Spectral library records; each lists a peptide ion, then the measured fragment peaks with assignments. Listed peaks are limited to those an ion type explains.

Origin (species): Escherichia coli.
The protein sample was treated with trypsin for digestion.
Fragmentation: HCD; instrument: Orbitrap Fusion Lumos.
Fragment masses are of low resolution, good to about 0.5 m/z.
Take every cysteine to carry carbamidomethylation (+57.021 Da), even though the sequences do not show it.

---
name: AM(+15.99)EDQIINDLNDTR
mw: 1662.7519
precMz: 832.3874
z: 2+
mz_values: [175.20, 201.19, 202.12, 219.18, 276.25, 348.19, 373.21, 573.30, 618.34, 619.30, 733.38, 847.38, 848.36, 960.45, 961.46, 1073.54, 1074.54, 1201.54]
intensity_values: [0.442, 0.187, 0.256, 0.409, 1.000, 0.196, 0.290, 0.201, 0.411, 0.192, 0.187, 0.441, 0.247, 0.716, 0.455, 0.262, 0.208, 0.183]
ion: ["y1+", "b2-H2O+", "b2-NH3+", "b2+", "y2+", "b3+", "y3-H2O+", "b5-H2O+", "y5+", "y5+ 13C", "y6+", "y7+", "y7+ 13C", "y8+", "y8+ 13C", "y9+", "y9+ 13C", "y10+"]
Est. probability: 99%